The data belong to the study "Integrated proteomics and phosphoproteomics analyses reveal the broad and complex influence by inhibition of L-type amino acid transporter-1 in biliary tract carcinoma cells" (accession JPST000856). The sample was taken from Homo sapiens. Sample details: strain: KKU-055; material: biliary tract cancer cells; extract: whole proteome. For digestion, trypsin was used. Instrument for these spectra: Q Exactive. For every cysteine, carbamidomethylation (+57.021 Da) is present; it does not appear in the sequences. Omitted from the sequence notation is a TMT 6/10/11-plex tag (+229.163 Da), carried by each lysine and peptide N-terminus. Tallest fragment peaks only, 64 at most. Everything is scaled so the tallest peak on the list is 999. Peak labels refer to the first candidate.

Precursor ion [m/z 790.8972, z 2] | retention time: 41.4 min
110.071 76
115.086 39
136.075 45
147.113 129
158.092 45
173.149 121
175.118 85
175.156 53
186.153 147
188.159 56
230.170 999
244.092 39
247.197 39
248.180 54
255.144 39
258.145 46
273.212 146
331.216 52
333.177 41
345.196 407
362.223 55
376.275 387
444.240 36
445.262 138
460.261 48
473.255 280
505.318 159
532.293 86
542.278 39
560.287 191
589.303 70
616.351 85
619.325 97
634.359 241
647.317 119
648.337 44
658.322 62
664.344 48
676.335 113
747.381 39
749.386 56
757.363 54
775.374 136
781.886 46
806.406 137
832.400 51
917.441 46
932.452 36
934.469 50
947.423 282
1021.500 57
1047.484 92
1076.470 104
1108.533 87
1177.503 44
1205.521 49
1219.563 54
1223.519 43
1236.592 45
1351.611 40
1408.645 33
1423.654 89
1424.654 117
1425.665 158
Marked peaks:
  376.275 y1 +K
  505.318 y2 +E
  634.359 y3 +E
  749.386 y4 +D
  806.406 y5 +G
  934.469 y6 +Q
  1021.500 y7 +S
  1108.533 y8 +S
  1236.592 y9 +Q
  345.196 b1 +D
  473.255 b2 +Q
  560.287 b3 +S
  647.317 b4 +S
  775.374 b5 +Q
  832.400 b6 +G
  947.423 b7 +D
  1076.470 b8 +E
  1205.521 b9 +E
  616.351 y3-18
  917.441 y6-17
  1219.563 y9-17
  542.278 b3-18
  757.363 b5-18
  445.262 a2
  532.293 a3
  619.325 a4
  747.381 a5
  781.886 precursor-18^2+
  230.170 whole tag
Candidates:
1) DQSSQGDEEK - confident, 99%
Modified residues: only the fixed ones
Chemical formula: C58[13C]8H107N15[15N]2O27
Monoisotopic mass: 1579.7731 Da
Bonds covered: 9 of 9
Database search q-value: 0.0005
Protein's organism: Homo sapiens
Order not fixed by the main ion series: none